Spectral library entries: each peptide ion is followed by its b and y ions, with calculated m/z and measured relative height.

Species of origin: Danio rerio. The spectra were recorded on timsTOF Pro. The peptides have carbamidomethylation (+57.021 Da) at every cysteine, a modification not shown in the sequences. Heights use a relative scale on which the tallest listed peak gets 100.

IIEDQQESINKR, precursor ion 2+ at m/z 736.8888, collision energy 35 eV
227.175/31 [b2];303.214/47 [y2];356.218/12 [b3];417.257/100 [y3];471.245/61 [b4];530.341/33 [y4];599.304/13 [b5];617.373/65 [y5];727.362/33 [b6];746.416/29 [y6]
856.405/31 [b7];874.474/27 [y7];943.437/8 [b8];1002.533/21 [y8];1056.521/14 [b9];1117.560/14 [y9];1170.564/17 [b10];1246.602/8 [y10]

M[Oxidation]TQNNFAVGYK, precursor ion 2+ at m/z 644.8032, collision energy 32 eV
249.090/40 [b2];310.176/15 [y2];367.198/15 [y3];377.149/100 [b3];466.266/67 [y4];491.192/63 [b4];537.303/45 [y5];605.235/34 [b5];684.372/27 [y6];752.303/50 [b6]
798.414/50 [y7];823.340/60 [b7];912.457/71 [y8];979.430/17 [b9];1040.516/39 [y9];1141.564/27 [y10]

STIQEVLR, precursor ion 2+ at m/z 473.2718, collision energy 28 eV
288.203/61 [y2];387.271/76 [y3];430.230/63 [b4];516.314/100 [y4];644.373/81 [y5];757.457/35 [y6]